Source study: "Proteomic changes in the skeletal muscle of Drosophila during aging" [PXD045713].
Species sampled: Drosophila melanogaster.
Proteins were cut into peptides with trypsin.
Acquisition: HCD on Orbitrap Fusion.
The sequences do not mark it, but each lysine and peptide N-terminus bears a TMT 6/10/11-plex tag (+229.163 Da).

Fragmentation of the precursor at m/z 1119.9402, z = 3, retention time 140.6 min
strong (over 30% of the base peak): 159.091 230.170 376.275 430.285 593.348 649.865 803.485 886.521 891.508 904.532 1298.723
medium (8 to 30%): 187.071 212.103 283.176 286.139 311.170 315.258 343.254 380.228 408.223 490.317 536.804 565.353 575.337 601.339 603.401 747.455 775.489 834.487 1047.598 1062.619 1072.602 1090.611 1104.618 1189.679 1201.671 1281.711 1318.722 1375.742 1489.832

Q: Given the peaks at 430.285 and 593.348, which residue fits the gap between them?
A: Gap: 163.063 | Match: tyrosine (Y) | Residue mass: 163.063

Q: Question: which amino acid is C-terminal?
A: Lysine, i.e. K.

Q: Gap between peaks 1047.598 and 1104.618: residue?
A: They sit 57.020 apart, and that matches glycine (G) (residue mass 57.021).

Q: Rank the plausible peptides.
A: LSYPLTWVEGLTGEGGAVPPGGVGSGSLNK
Certainty: near certain

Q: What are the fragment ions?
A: y_12 at 1298.723; b_6 at 904.532; b_3 at 593.348; y_12²⁺ at 649.865; tag ion at 230.170; b_5 at 803.485; y_7 at 891.508; imm. W at 159.091; b_6-H2O at 886.521; y_1 at 376.275; b_2 at 430.285; b_7 at 1090.611; y_11 at 1201.671; b_8 at 1189.679; y_10 at 1104.618; y_2 at 490.317; y_11²⁺ at 601.339; y_5 at 747.455; b_9 at 1318.722; y_6 at 834.487; a_3 at 565.353; b_10 at 1375.742; b_1 at 343.254; y_3 at 603.401; int. VEG at 286.139; b_7-H2O at 1072.602; a_7 at 1062.619; b_3-H2O at 575.337; int. PPGGV at 408.223; int. PGGV at 311.170; int. PGG at 212.103; a_1 at 315.258; a_5 at 775.489; y_9 at 1047.598; int. EG at 187.071

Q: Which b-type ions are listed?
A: b1, b2, b3, b5, b6, b7, b8, b9 and b10.